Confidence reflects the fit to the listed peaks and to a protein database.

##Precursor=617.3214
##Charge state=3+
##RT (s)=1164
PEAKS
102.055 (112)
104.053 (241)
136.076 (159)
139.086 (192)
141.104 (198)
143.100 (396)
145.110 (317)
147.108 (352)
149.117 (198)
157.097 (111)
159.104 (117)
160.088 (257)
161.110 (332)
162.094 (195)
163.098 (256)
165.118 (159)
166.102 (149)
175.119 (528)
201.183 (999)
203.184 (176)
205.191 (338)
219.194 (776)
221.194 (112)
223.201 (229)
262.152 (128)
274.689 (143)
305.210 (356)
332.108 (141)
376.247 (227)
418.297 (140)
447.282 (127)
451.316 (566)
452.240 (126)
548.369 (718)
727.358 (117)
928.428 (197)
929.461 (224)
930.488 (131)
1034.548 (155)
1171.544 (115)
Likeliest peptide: (itraq8)-M(ox)TSSLTDDMPK(itraq8)
Chance of being right: 99%
Modifications: an iTRAQ 8-plex tag on the N-terminus, oxidation on M1 and an iTRAQ 8-plex tag on K11
Molecular formula: C63[13C]14H132N18[15N]2O27S2
Precursor error: +0.1 ppm
Intensity explained: 21%
Cleavages seen: 4 of 10
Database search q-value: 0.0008
Protein match: Reticulon (A0A3Q1F6M1)
Protein's organism: Acanthochromis polyacanthus
Measured neutral mass: 1848.942 Da
Order taken from the database: M1-S4, L5-D8
Interpreted peaks: 104.05 imm. M, 274.69 y2++, 305.21 cleaved tag, 451.32 y1, 548.37 y2, 727.36 b4, 1171.54 b8

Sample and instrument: Source species: Acanthochromis polyacanthus. The sample: material: whole brain; time: juvenile, 5 weeks old; extract: protein, tryptic peptides, SCX fractionated; mixed channels: control and elevated CO2 (short-term, long-term, inter-generational) for sensitive and tolerant parental phenotypes. Enzyme: trypsin. For these measurements the instrument was Q Exactive HF.